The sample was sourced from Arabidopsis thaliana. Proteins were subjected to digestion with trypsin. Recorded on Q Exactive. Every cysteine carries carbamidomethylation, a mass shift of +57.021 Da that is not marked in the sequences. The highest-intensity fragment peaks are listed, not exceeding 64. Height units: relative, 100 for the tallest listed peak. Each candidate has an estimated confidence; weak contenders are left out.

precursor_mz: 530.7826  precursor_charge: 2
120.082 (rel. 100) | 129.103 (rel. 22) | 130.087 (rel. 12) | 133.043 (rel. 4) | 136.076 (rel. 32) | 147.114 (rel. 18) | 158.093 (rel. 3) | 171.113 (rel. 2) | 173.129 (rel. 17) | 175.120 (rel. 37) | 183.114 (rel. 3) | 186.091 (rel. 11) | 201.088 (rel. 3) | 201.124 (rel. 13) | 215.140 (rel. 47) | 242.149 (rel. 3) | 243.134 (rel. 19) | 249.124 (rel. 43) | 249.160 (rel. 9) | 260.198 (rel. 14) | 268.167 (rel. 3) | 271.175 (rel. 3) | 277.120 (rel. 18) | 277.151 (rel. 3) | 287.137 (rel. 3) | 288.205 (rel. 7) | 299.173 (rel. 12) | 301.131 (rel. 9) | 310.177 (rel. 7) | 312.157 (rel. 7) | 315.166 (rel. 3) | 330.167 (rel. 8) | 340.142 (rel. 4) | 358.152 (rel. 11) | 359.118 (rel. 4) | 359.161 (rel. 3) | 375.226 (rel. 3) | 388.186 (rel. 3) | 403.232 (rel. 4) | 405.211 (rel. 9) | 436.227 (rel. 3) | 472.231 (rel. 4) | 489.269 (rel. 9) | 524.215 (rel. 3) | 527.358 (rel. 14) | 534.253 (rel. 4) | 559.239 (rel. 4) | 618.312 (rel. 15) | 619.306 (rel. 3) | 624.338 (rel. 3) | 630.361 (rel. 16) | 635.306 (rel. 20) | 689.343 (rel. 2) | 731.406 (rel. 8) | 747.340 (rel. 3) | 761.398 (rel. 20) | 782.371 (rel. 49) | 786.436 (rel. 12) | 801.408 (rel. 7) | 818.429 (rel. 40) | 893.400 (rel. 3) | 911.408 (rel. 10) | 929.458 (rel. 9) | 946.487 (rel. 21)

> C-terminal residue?
The residue is lysine (K).

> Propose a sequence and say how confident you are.
LESIENDLK
Match confidence: firm

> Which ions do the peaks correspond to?
a2+ (215.140), y7+ (818.429), y1-H2O+ (129.103), b2+ (243.134), y1+ (147.114), y5+ (618.312), y2+ (260.198), y1-NH3+ (130.087), y4+ (489.269), y8-H2O+ (929.458), b3+ (330.167), y7-NH3+ (801.408), b3-H2O+ (312.157), y3+ (375.226)

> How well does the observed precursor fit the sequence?
theoretical_mz=530.7797; error=+5.5 ppm.